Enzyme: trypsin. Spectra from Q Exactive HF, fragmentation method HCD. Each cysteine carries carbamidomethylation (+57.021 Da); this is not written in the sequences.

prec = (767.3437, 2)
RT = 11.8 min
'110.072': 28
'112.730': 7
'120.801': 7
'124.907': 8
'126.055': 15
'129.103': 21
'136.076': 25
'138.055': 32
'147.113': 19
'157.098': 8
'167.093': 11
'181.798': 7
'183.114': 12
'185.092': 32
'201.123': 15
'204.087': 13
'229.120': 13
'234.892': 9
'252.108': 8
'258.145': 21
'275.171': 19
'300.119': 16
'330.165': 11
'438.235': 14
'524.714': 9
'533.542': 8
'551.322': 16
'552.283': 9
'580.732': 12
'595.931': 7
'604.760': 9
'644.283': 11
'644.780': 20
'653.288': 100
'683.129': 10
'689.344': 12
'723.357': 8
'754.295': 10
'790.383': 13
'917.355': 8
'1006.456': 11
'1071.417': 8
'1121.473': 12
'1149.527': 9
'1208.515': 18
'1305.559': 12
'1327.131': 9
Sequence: IDPSDSETHYNQK - 99%
Elemental formula: C64H96N18O26; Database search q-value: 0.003; Measured neutral mass: 1532.673 Da; Cleavage: one end was not made by the enzyme
Peaks accounted for:
110.072  imm(H)
129.103  y_1-18
136.076  imm(Y)
147.113  y_1
157.098  internal-PS-28
185.092  internal-PS
201.123  a_2
229.120  b_2
258.145  y_2-17
275.171  y_2
300.119  internal-DPS
552.283  y_4
604.760  y_10^2
644.283  y_11-18^2
644.780  y_11-17^2
653.288  y_11^2
689.344  y_5
790.383  y_6
1006.456  y_8
1121.473  y_9
1208.515  y_10
1305.559  y_11